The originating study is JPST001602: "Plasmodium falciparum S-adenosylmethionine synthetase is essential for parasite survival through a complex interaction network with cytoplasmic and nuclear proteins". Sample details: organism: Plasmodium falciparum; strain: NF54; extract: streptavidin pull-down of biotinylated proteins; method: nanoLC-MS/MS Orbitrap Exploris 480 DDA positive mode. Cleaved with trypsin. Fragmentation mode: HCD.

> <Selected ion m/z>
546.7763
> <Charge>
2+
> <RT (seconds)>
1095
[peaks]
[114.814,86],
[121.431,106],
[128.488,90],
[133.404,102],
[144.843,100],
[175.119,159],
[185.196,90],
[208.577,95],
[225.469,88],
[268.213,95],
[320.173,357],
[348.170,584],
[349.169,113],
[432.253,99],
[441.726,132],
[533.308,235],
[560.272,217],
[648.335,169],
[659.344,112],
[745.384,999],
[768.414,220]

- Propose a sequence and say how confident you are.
  1. (pyro)-QVHPDTGISR, almost certain, 99%

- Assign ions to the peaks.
  175.12 y1 | 432.25 y4 | 533.31 y5 | 648.34 y6 | 745.38 y7 | 441.73 y8 2+ | 348.17 b3 | 320.17 a3

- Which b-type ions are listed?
  b3.

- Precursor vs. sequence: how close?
  Calculated m/z: 546.7753; error: +1.9 ppm.

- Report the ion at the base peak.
  Assignment for m/z 745.384: y7, i.e. the last 7 residues (PDTGISR), charge 1+.

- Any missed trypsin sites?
  None.